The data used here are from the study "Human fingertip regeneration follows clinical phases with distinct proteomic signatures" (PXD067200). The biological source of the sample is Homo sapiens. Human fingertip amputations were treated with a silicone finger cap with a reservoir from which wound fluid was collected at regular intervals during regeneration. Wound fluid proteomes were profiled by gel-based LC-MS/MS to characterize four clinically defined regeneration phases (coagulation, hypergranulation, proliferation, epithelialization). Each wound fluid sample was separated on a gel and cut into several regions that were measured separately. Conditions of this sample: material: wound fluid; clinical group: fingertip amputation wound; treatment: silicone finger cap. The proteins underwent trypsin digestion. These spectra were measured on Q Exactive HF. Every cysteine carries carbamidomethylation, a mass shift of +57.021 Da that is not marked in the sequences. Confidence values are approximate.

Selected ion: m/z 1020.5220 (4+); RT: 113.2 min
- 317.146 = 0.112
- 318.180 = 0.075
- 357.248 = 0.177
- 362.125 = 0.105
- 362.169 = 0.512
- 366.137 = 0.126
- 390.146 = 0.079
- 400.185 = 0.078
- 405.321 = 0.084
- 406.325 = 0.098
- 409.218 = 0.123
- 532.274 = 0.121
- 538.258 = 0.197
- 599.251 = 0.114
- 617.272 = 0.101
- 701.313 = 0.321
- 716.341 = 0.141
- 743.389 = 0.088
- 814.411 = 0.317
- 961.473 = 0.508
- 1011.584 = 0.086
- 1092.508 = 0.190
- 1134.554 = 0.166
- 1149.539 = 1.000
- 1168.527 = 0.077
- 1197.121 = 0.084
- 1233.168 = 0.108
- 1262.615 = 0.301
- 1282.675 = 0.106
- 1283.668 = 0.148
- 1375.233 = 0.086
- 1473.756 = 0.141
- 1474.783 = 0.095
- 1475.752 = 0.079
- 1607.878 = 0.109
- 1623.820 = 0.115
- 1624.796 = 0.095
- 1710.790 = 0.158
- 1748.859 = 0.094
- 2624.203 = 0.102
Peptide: [+43.0058]-SMQGGLVGNDETVALTAFVTIALHHGLAVFQDEGAEPLK - very low, 35%
Ions assigned:
357.25: y3
743.39: y7
1473.76: y14
1282.68: y24++
1474.78: y28++
390.15: b3
617.27: b6
716.34: b7
599.25: b6-H2O